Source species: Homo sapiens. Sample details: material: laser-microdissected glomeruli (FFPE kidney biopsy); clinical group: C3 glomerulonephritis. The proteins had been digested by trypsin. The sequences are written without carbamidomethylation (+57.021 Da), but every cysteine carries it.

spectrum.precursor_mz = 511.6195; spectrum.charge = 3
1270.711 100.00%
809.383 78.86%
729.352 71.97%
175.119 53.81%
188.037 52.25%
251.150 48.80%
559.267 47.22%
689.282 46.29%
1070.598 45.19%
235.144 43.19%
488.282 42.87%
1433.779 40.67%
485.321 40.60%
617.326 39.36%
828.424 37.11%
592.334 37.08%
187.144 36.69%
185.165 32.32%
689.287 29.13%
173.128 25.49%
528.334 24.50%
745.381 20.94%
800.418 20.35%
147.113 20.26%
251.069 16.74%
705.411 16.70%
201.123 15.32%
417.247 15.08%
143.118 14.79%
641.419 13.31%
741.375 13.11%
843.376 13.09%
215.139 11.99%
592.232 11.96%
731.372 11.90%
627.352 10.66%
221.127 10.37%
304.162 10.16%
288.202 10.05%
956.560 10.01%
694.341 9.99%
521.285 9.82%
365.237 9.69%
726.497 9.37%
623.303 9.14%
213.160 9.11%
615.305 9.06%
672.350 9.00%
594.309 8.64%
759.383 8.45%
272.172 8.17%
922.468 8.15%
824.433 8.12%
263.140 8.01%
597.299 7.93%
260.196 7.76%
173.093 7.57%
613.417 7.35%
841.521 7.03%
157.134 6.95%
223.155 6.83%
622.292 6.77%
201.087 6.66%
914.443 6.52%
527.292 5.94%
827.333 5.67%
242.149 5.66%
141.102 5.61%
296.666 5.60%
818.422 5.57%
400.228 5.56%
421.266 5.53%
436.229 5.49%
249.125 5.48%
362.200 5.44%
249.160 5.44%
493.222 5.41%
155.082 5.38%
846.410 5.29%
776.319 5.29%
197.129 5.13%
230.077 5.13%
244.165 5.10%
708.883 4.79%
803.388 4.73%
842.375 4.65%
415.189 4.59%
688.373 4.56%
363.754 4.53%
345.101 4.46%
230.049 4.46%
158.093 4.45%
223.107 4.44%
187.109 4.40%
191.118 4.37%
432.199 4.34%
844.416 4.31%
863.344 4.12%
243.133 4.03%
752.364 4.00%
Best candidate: VYSLNDDLKPAK(me)R
Est. probability: 85%
Runners-up: none in contention
Modified residues: methylation on K12
Molecular formula: C68H113N19O21
Monoisotopic mass: 1531.8358 Da
Taxon: Homo sapiens
Precursor neutral mass: 1531.837 Da
Residues whose order the peaks leave open: S3-L4, P10-K12
Peaks accounted for: y1-NH3 at 158.093 | y1 at 175.119 | a2 at 235.144 | b2 at 263.140 | y6^2 at 363.754 | y7^2 at 421.266 | y4 at 485.321 | y9-NH3^2 at 527.292 | y5 at 613.417 | y11-NH3^2 at 627.352 | y12-NH3^2 at 708.883 | y6 at 726.497 | y7 at 841.521 | y8 at 956.560 | y9 at 1070.598 | y11 at 1270.711 | y12 at 1433.779